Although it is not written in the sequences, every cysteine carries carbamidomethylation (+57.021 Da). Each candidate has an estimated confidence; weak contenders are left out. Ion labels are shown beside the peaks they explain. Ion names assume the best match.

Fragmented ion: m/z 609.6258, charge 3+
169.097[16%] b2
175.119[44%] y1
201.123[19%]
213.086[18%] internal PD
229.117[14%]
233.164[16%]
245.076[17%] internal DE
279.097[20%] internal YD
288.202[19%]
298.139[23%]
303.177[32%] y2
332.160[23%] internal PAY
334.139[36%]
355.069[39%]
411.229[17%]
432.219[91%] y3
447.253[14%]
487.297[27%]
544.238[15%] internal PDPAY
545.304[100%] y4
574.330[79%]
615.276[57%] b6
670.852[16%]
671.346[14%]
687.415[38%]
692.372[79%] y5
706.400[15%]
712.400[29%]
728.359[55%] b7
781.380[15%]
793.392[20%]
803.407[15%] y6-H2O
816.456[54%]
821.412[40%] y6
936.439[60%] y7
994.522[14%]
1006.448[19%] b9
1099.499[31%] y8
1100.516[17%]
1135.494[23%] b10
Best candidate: APDPAYIYDEFLQ[+0.9840]QR (confidence 90%); or APDPAYIYDEFLQQ[+0.9840]R (confidence 5%)
The site of the modification is ambiguous.
Mods: deamidation on Q13
Calculated mass: 1825.8523 Da
Explained intensity: 58%
Bond coverage: 10 of 14
Order not fixed by the main ion series: A1-P2, D3-Y6

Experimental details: The sample was prepared from Homo sapiens. Conditions of this sample: run type: fraction series; strain: Jurkat; material: cell lysate; extract: ubiquitinated peptides (COFRADIC enrichment); method: Q Exactive. Protease for the digest: trypsin. Fragmentation type: HCD.